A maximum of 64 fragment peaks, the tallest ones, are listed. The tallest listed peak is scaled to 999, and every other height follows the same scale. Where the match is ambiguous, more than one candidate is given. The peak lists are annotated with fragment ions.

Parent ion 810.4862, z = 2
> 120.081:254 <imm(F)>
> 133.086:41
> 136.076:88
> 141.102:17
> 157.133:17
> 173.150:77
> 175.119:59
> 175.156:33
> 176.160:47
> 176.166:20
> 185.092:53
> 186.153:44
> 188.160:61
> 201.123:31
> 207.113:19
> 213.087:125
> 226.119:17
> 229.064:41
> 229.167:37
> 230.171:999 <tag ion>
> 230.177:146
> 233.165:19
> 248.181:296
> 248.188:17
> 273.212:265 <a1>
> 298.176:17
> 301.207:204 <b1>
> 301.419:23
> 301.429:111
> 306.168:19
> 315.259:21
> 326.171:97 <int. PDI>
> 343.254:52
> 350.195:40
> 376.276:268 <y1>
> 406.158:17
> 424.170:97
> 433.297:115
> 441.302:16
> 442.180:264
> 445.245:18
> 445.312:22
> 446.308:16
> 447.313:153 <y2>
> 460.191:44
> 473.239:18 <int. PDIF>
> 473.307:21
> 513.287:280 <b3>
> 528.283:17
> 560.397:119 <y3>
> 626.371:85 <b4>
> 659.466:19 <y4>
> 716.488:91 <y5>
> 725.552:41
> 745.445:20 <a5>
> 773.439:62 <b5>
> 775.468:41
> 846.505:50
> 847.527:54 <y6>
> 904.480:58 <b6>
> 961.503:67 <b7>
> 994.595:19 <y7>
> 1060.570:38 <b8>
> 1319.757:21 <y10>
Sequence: [TMT6plex]-APDIFMGVLAK[TMT6plex]
Estimated probability: 99%
Formula: C70[13C]8H128N14[15N]2O18S; Bond coverage: 9 of 10; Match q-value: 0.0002; Protein match: Protein SAAL1 (Saal1, Q9D2C2); Taxon: Mus musculus

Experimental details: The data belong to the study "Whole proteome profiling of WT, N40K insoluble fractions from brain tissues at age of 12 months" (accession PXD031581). Sample: Mus musculus. Experimental condition: run type: fraction series; material: hippocampus; time: 12 months of age; extract: RIPA-insoluble fraction (8 M urea, 2% SDS); tmt mix: wild type and N40K transgenic; fraction: 35. Cleavage enzyme: trypsin. Instrument: Q Exactive HF (fragmentation by HCD).